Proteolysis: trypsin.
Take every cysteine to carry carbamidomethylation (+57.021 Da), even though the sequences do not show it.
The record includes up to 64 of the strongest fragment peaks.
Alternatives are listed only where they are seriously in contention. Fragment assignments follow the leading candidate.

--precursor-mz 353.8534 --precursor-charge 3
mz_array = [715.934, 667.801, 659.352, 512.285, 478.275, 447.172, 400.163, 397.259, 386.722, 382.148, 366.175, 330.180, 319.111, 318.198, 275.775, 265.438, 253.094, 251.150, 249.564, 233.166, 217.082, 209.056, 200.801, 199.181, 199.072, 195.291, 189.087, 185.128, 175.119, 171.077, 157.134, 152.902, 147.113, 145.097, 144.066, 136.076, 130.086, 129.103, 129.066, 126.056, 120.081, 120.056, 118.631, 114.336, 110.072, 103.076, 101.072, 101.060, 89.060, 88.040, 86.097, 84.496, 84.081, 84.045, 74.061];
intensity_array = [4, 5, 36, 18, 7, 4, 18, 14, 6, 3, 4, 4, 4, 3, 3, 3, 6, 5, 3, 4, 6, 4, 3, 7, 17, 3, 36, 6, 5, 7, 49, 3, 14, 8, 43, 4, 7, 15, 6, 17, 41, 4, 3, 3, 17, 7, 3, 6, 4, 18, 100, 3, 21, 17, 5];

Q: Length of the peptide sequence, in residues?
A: A total of 9 residues.

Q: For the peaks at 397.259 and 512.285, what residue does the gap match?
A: Taking the difference yields 115.026, in agreement with aspartate (D), residue mass 115.027.

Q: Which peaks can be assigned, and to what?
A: y1 +K at 147.113; y1++ at 74.061; y3 +HL at 397.259; y4 +D at 512.285; y5 +F at 659.352; y5++ at 330.180; y6++ +L at 386.722; b2 +DT at 217.082; y1-H2O at 129.103; y1-NH3 at 130.086; b2-H2O at 199.072; a1 at 88.040; a2 at 189.087; int. AL-CO at 157.134; int. AL at 185.128; int. HL at 251.150; int. DH at 253.094; int. DHL at 366.175; int. FDH at 400.163; immonium K-NH3 at 84.081; immonium L/I at 86.097; immonium H at 110.072; immonium F at 120.081

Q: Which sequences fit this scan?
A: DTALFDHLK, high

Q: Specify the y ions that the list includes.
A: y1, y3, y4, y5 and y6.

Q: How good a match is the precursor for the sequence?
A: The calculated m/z equals 353.8538; accordingly, the error equals -1.2 ppm.

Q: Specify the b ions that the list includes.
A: b2.

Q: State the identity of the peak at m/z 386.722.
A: Ion y6++ is the peak at m/z 386.722: the last 6 residues (LFDHLK), charge 2+.